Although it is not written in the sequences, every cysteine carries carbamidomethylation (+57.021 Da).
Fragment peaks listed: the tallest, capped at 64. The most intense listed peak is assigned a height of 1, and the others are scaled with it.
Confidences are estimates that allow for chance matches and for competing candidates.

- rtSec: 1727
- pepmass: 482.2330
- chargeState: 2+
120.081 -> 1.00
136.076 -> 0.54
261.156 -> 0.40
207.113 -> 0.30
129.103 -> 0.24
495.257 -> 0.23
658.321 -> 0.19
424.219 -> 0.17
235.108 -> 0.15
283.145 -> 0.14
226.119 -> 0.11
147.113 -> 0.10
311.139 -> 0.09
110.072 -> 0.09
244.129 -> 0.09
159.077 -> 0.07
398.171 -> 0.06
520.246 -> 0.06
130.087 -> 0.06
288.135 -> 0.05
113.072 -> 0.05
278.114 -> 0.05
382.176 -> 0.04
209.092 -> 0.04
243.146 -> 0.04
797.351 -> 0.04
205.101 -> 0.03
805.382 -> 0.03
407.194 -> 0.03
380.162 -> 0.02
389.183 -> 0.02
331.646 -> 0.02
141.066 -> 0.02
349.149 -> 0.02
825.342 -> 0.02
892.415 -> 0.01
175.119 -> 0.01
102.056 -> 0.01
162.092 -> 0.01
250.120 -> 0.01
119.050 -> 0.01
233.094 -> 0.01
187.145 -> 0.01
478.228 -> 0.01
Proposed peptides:
1. ASFYAYNK, 0.99
Modifications: none
Formula: C46H62N10O13
Theoretical neutral mass: 962.4498 Da
Mass error: +1.7 ppm
Matched intensity: 88%
Bond coverage: 7 of 7
Protein match: Treponemal membrane protein (TPE_0311, S5ZJS7)
Residues: 251-258
Order not shown by the fragments: none
Fragment assignments: 120.081 = Imm-F; 136.076 = Imm-Y; 261.156 = y2+; 207.113 = SF-CO internal; 129.103 = y1-H2O+; 495.257 = y4+; 658.321 = y5+; 424.219 = y3+; 235.108 = SF internal; 283.145 = FY-CO internal; 147.113 = y1+; 311.139 = FY internal; 244.129 = y2-NH3+; 159.077 = b2+; 398.171 = SFY internal; 130.087 = y1-NH3+; 288.135 = b3-H2O+; 278.114 = YN internal; 382.176 = FYA internal; 243.146 = y2-H2O+; 805.382 = y6+; 407.194 = y3-NH3+; 380.162 = SFY-H2O internal; 141.066 = b2-H2O+; 349.149 = AYN internal; 892.415 = y7+; 250.120 = YN-CO internal; 478.228 = y4-NH3+

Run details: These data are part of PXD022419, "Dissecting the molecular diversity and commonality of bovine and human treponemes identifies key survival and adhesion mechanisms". The sample: organism: Treponema pedis; material: cell pellet. The digest was prepared with trypsin. The instrument used was Q Exactive.